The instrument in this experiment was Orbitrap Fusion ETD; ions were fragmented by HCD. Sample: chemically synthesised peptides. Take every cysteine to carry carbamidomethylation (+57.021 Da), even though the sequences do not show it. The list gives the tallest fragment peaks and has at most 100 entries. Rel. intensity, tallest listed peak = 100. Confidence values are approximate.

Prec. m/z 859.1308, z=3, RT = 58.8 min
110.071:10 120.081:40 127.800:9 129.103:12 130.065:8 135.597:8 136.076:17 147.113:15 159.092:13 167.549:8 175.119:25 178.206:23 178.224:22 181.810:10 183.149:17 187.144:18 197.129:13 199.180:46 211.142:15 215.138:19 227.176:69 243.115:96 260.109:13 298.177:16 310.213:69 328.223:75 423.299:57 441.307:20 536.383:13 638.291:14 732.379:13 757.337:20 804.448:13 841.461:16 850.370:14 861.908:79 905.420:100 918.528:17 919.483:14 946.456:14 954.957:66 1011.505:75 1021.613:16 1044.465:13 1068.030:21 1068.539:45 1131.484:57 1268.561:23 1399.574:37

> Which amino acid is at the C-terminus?
It is arginine (R).

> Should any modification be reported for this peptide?
No reportable modification.

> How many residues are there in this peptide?
21 amino acid residues.

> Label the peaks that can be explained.
y14^2+ at 905.420; y13^2+ at 861.908; y16^2+ at 1011.505; b3 at 328.223; b2 at 227.176; b3-H2O at 310.213; y15^2+ at 954.957; b4-H2O at 423.299; y8 at 1131.484; a2 at 199.180; y17^2+ M+1 at 1068.539; y10 at 1399.574; y1 at 175.119; y9 at 1268.561; y17^2+ at 1068.030; b4 at 441.307; internal LT at 215.138; internal LT-CO at 187.144; imm Y at 136.076; internal PI-CO at 183.149; internal SPI at 298.177; internal PI at 211.142; y15-NH3^2+ at 946.456; y7 at 1044.465; b5-H2O at 536.383; imm W at 159.092; internal LT-H2O at 197.129; imm H at 110.071

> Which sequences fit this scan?
LLTILLVSPILMHSNYEYNWR
Est. probability: 99%

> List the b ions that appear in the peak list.
b2, b3 and b4.

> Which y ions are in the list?
y1, y7, y8, y9, y10, y13, y14, y15, y16 and y17.